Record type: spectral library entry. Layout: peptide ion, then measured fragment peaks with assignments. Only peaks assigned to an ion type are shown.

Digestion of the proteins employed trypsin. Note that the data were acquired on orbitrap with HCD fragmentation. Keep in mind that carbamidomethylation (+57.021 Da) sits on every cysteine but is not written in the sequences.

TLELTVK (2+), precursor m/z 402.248
  129.102	150 = y1-18
  130.086	112 = y1-17
  147.113	243 = y1
  187.143	999 = a2
  197.129	34 = b2-18
  215.138	198 = b2
  246.181	106 = y2
  326.169	84 = b3-18
  344.181	91 = b3
  347.227	82 = y3
  460.310	49 = y4
  571.343	42 = y5-18
  589.352	270 = y5
  702.433	81 = y6
Confidence: 0.99

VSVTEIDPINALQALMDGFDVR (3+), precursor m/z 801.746
  175.118	164 = y1
  187.107	171 = b2
  215.104	141 = int DV
  231.098	93 = int TE
  242.150	174 = int LQ
  268.165	207 = b3-18
  274.187	759 = y2
  299.173	116 = int INA
  325.188	145 = int PIN
  387.224	123 = b4
  417.199	97 = int SVTE
  440.213	159 = int DPIN
  498.256	163 = b5-18
  516.268	138 = b5
  593.303	671 = y5
  611.339	157 = b6-18
  629.349	208 = b6
  708.321	620 = y6
  744.378	263 = b7
  839.366	999 = y7
  936.514	108 = b9-18
  952.452	707 = y8
  1023.489	707 = y9
  1068.558	153 = b10
  1139.593	336 = b11
  1151.549	477 = y10
  1264.645	100 = y11
Confidence: 0.99

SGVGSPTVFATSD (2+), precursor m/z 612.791
  120.081	400 = imm(F)
  129.102	79 = int GV-28
  134.045	341 = y1
  145.060	106 = b2
  155.081	71 = int AT-18
  157.096	81 = int GV
  161.091	174 = int TS-28
  171.076	89 = int TS-18
  173.092	65 = int AT
  181.097	153 = int PT-18
  189.086	388 = int TS
  199.107	183 = int PT
  203.066	149 = y2-18
  216.134	87 = a3
  219.113	143 = int FA
  221.076	999 = y2
  244.129	135 = b3
  268.128	81 = int SPT-18
  280.165	148 = int PTV-18
  286.139	57 = int SPT
  298.175	117 = int PTV
  301.150	51 = b4
  302.150	82 = int FAT-18
  304.114	108 = y3-18
  320.160	74 = int FAT
  322.124	149 = y3
  343.161	55 = int GSPT
  360.187	55 = a5
  370.170	119 = b5-18
  375.148	54 = y4-18
  388.182	84 = b5
  445.243	77 = int PTVF
  516.279	68 = int PTVFA
  522.217	54 = y5-18
  568.269	69 = b7-18
  586.281	65 = b7
  667.338	135 = b8-18
  685.348	68 = b8
Confidence: 0.99

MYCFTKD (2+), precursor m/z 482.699
  104.053	999 = imm(M)
  120.081	597 = imm(F)
  133.043	181 = imm(C(cam))
  136.075	480 = imm(Y)
  212.137	42 = int TK-18
  230.149	387 = int TK
  249.123	55 = int FT
  262.139	395 = y2
  267.116	996 = a2
  280.111	178 = int CF-28
  295.112	42 = b2
  308.106	75 = int CF
  324.100	151 = int YC
  363.186	256 = y3
  407.666	78 = b6-17(2+)
  409.153	145 = int CFT
  455.141	43 = b3
  510.251	195 = y4
  670.284	233 = y5
  833.348	64 = y6
Confidence: 0.95